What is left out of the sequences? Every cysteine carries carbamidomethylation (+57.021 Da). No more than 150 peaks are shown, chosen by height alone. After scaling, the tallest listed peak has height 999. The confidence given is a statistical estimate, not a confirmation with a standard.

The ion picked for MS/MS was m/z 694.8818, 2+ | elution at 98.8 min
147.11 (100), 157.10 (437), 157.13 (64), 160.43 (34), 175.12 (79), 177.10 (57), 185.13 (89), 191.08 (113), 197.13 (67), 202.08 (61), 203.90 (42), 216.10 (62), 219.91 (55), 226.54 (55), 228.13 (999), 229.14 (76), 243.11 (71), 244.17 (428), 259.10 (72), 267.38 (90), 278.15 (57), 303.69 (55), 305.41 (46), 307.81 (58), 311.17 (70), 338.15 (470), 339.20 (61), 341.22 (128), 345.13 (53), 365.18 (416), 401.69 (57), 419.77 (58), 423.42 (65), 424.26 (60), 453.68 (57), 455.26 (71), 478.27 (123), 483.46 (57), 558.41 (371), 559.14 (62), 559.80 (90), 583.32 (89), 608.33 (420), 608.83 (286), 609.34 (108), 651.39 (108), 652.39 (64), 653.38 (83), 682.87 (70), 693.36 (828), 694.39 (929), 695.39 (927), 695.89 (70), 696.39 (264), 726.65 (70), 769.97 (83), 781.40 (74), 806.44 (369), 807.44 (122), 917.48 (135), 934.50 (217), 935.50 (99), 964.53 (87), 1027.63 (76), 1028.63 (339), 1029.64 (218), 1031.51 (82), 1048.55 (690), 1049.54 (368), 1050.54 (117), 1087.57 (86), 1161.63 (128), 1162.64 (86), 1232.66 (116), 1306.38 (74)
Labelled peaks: 228.13 [b2]; 1048.55 [y9]; 157.10 [b1]; 365.18 [y3]; 806.44 [y7]; 934.50 [y8]; 917.48 [y8-NH3]; 1161.63 [y10]; 341.22 [b3]; 478.27 [y4]; 807.44 [y7 13C]; 1232.66 [y11]; 147.11 [y1]; 935.50 [y8 13C]; 583.32 [b5]; 185.13 [internal-AL]; 1162.64 [y10 13C]; 1031.51 [y9-NH3]; 229.14 [b2 13C]; 243.11 [internal-NQ]; 455.26 [b4]; 157.13 [internal-AL-CO]; 216.10 [internal-SQ]; 278.15 [y2]
First choice: [Carbamyl]-LALNQISQISMK (confidence 99%)
Mods: carbamylation on the N-terminus
Calculated mass: 1387.7493 Da
Bonds covered: 9 of 11
Precursor neutral mass: 1387.749 Da

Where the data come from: Sample origin: Homo sapiens. Recorded for this sample: strain: NB4; material: cells; medium: RPMI-1640; method: label-free nanoLC-MS/MS, Q Exactive, Top10 HCD. Enzyme used for proteolysis: trypsin. The fragments were produced by HCD.